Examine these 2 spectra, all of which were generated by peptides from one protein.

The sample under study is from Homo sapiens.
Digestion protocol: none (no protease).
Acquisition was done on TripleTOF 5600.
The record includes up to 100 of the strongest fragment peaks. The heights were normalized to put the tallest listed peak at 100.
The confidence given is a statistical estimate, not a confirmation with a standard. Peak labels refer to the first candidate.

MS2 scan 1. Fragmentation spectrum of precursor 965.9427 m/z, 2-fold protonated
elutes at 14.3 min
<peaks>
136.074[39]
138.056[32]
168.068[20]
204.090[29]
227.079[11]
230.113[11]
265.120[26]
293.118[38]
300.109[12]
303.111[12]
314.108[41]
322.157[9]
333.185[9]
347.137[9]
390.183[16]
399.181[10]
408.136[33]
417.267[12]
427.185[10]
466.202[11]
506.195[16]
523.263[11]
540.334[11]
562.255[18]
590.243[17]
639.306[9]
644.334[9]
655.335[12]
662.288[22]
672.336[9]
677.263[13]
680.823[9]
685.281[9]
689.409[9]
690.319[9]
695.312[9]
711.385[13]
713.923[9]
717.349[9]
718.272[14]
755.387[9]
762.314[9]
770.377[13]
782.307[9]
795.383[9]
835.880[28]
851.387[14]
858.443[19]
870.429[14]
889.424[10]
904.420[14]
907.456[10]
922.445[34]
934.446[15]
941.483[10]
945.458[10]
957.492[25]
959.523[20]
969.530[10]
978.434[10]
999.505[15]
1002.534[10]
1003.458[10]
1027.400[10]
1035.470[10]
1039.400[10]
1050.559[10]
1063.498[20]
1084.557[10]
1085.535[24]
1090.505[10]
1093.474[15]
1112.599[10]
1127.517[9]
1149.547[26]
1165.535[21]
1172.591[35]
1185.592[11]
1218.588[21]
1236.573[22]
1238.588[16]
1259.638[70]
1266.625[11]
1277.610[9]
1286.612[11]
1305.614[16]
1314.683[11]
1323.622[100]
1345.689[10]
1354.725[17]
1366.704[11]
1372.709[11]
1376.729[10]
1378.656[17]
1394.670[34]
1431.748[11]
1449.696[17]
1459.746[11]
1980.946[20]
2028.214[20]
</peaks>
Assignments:
immonium Y: 136.074
a2: 265.120
b2: 293.118
y3: 390.183
b3: 408.136
internal TQM(+15.99)E: 506.195
b5-18: 590.243
y11^2: 662.288
b6-18: 677.263
b6: 695.312
b13-18^2: 762.314
b7: 782.307
b14^2: 835.880
y7-18: 904.420
y7: 922.445
y8-64: 957.492
y8-18: 1003.458
y9: 1149.547
b10: 1165.535
y10-64: 1172.591
y10-18: 1218.588
y10: 1236.573
a11: 1238.588
b11: 1266.625
y11-18: 1305.614
y11: 1323.622
y12-64: 1372.709
b12: 1394.670
y13-64: 1459.746
Hits:
1. YEDSLSSQVRTQM(+15.99)ELE (99%)

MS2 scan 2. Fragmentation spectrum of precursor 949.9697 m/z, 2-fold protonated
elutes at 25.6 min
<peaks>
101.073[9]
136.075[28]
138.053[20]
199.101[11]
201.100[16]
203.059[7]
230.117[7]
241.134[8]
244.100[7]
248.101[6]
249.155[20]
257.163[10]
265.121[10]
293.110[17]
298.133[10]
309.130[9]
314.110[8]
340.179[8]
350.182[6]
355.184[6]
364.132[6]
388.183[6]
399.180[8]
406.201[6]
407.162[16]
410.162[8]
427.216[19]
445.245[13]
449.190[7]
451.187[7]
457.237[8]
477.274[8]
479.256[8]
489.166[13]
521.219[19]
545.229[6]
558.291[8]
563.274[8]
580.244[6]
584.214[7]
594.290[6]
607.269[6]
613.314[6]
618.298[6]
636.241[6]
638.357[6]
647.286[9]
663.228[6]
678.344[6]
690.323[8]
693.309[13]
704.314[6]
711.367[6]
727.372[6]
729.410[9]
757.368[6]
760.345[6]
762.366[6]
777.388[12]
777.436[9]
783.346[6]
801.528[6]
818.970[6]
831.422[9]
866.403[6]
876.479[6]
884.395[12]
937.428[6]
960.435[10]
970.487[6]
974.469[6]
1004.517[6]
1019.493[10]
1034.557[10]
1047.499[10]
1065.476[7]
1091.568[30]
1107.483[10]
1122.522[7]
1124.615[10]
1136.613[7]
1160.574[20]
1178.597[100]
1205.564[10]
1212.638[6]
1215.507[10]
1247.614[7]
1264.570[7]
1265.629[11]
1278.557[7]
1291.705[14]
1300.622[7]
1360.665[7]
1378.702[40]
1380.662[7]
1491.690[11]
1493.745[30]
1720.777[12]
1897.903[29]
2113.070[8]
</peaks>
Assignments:
immonium Q: 101.073
immonium Y: 136.075
a2: 249.155
b3-18: 388.183
b3: 406.201
b4: 521.219
b12^2: 690.323
y6-17: 760.345
y6: 777.388
y7: 876.479
b15^2: 884.395
y8: 1004.517
y9: 1091.568
b10: 1122.522
y10-18: 1160.574
y10: 1178.597
y11: 1291.705
y12-18: 1360.665
y12: 1378.702
y13: 1493.745
Hits:
1. LYEDSLSSQVRTQMEL (99%)

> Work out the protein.
Integral membrane protein 2C (ITM2C, Q9NQX7).

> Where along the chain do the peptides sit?
LYEDSLSSQVRTQMEL (99-114), YEDSLSSQVRTQMELE (100-115).

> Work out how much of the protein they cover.
The peptides include 17 of the 267 residues of the protein (6%).